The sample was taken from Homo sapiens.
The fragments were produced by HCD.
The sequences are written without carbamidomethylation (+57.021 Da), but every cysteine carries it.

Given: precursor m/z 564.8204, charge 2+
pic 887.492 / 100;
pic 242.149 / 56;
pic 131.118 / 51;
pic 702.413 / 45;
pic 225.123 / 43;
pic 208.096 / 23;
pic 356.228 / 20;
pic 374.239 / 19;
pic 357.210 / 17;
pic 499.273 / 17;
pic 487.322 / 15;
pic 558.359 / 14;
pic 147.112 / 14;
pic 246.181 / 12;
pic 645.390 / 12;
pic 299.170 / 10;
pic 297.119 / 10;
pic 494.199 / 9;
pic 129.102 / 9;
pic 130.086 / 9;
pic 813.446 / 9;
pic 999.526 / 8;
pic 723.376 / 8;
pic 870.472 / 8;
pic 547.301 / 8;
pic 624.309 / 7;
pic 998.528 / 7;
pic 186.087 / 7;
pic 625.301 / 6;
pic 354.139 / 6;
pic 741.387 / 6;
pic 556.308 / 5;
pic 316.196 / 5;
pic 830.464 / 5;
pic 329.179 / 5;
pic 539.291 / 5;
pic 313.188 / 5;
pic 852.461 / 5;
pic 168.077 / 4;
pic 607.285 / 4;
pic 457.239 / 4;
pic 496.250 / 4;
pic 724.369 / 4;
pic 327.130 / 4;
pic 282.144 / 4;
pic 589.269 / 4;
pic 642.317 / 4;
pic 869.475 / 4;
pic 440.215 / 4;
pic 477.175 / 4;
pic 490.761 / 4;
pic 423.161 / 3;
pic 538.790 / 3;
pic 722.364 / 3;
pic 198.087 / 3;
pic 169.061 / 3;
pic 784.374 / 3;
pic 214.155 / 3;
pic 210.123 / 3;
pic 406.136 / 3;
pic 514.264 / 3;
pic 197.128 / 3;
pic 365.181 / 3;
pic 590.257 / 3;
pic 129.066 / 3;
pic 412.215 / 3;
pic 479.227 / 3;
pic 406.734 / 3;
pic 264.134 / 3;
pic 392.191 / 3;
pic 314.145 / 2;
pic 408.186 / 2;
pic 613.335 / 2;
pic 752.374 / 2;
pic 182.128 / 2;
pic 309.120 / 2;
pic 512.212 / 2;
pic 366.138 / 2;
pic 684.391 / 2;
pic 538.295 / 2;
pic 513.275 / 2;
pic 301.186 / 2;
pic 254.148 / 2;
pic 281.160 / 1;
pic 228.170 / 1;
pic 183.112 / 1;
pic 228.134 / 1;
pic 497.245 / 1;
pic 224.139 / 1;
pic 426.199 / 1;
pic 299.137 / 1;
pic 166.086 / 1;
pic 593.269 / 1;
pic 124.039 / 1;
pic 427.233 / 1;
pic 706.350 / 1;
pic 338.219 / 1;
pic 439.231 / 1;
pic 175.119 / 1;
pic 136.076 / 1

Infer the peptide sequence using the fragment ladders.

The precursor sits at m/z 564.8204 with charge 2+, so the neutral mass is 1127.626 Da.

The y series goes from the C-terminus, and its starting value is water plus a proton (19.018):
y1 147.112: +128.094 = K
y2 246.181: +99.069 = V
y3 374.239: +128.058 = Q
y4 487.322: +113.083 = L/I
y5 558.359: +71.037 = A
y6 645.390: +87.031 = S
y7 702.413: +57.023 = G
y8 830.464: +128.051 = Q
y9 887.492: +57.028 = G
Going from the last y ion to the whole peptide (MH+): 241.14 = a gap (could be L/I + Q, in either order)

The b series goes from the N-terminus, and its starting value is a proton (1.007):
b2 242.149: +241.142 = a gap (could be L/I + Q, in either order)
b3 299.170: +57.021 = G
b4 427.233: +128.063 = Q
b ion 642.317: +215.084 = a gap (could be N + T, or Q + S, in either order)

Putting the steps together: {241.142}GQGSALQVK. This is not a full sequence. Each L may be isoleucine.

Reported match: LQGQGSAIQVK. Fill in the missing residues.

LQ weighs 241.143, for the gap of 241.142.
Its calculated mass is 1127.630 Da, and the precursor gives 1127.626.

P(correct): 0.99
Ions assigned: y9 887.49, b2 242.15, y7 702.41, b2-NH3 225.12, y3-H2O 356.23, y3 374.24, y3-NH3 357.21, y10-H2O++ 499.27, y4 487.32, y5 558.36, y1 147.11, y2 246.18, y6 645.39, b3 299.17, y1-H2O 129.10, y1-NH3 130.09, y8-NH3 813.45, y10-NH3 13C 999.53, y9-NH3 870.47, b7-H2O 624.31, y10-NH3 998.53, internal-QG 186.09, precursor-NH3++ 556.31, y8 830.46, internal-GSAI 329.18, internal-AIQ 313.19, b3-NH3 282.14, b7 642.32, y9-H2O 869.48, a2 214.16, y8-H2O++ 406.73, internal-QGQ 314.15, b3-H2O 281.16, y2-H2O 228.17, internal-QV 228.13, b2-H2O 224.14, b4 427.23